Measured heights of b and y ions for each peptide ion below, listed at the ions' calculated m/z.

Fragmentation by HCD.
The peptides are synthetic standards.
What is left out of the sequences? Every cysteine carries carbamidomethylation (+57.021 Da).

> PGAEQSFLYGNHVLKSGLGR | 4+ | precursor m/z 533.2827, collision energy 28
155.08,2 = b2 | 175.12,1 = y1 | 226.12,2 = b3 | 232.14,1 = y2 | 245.14,1 = y5(2+) |
309.19,1 = y6(2+) | 345.22,1 = y3 | 355.16,8 = b4 | 365.73,1 = y7(2+) | 379.89,1 = y11(3+) |
402.25,4 = y4 | 415.27,1 = y8(2+) | 434.24,11 = y12(3+) | 471.94,5 = y13(3+) | 483.22,10 = b5 |
483.80,5 = y9(2+) | 489.28,10 = y5 | 520.96,1 = y14(3+) | 540.82,5 = y10(2+) | 549.97,1 = y15(3+) |
569.33,38 = y11(2+) | 570.25,21 = b6 | 617.37,5 = y6 | 650.86,100 = y12(2+) | 678.36,1 = y19(3+) |
700.83,1 = b13(2+) | 707.40,46 = y13(2+) | 717.32,19 = b7 | 730.46,9 = y7 | 757.38,1 = b14(2+) |
780.94,6 = y14(2+) | 824.45,4 = y15(2+) | 829.53,5 = y8 | 830.40,7 = b8 | 888.48,1 = y16(2+) |
966.58,1 = y9 | 1137.65,1 = y11

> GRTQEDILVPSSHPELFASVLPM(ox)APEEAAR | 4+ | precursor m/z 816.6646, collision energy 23
175.12,1 = y1 | 288.14,1 = y5(2+) | 317.19,1 = y3 | 336.67,3 = y6(2+) | 372.19,1 = y7(2+) |
400.70,1 = b7(2+) | 457.24,4 = b8(2+) | 494.23,100 = y9(2+) | 506.77,8 = b9(2+) | 550.77,10 = y10(2+) |
575.28,1 = y5 | 660.01,2 = b18(3+) | 672.33,12 = y6 | 687.31,1 = b6 | 689.02,2 = b19(3+) |
710.86,1 = b13(2+) | 743.37,7 = y7 | 751.37,1 = y21(3+) | 759.73,1 = b21(3+) | 792.08,1 = b22(3+) |
800.39,2 = b7 | 823.91,1 = b15(2+) | 880.45,4 = b16(2+) | 890.40,3 = y8 | 913.47,3 = b8 |
953.99,3 = b17(2+) | 987.46,45 = y9 | 1012.54,7 = b9 | 1033.02,12 = b19(2+) | 1034.51,2 = y19(2+) |
1069.54,1 = y29(3+) | 1082.56,19 = b20(2+) | 1100.54,2 = y10 | 1139.10,33 = b21(2+) | 1420.72,1 = b13

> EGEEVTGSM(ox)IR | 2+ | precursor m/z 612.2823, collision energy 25
175.12,3 = y1 | 187.07,4 = b2 | 288.20,3 = y2 | 316.11,10 = b3 | 340.67,2 = y6(2+) |
390.21,1 = y7(2+) | 435.24,3 = y3 | 445.16,12 = b4 | 454.73,1 = y8(2+) | 519.25,1 = y9(2+) |
522.27,7 = y4 | 544.22,11 = b5 | 547.76,1 = y10(2+) | 579.29,45 = y5 | 645.27,4 = b6 |
680.34,100 = y6 | 702.29,1 = b7 | 779.41,25 = y7 | 908.45,13 = y8 | 936.36,1 = b9 |
1037.49,1 = y9 | 1049.45,1 = b10 | 1094.51,1 = y10

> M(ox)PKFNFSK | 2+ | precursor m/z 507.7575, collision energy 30
147.11,59 = y1 | 234.14,52 = y2 | 245.10,15 = b2 | 373.19,8 = b3 | 381.21,19 = y3 |
385.71,19 = y6(2+) | 391.19,2 = b6(2+) | 434.24,52 = y7(2+) | 495.26,22 = y4 | 520.26,7 = b4 |
634.30,21 = b5 | 642.32,100 = y5 | 770.42,52 = y6 | 781.37,19 = b6 | 867.47,44 = y7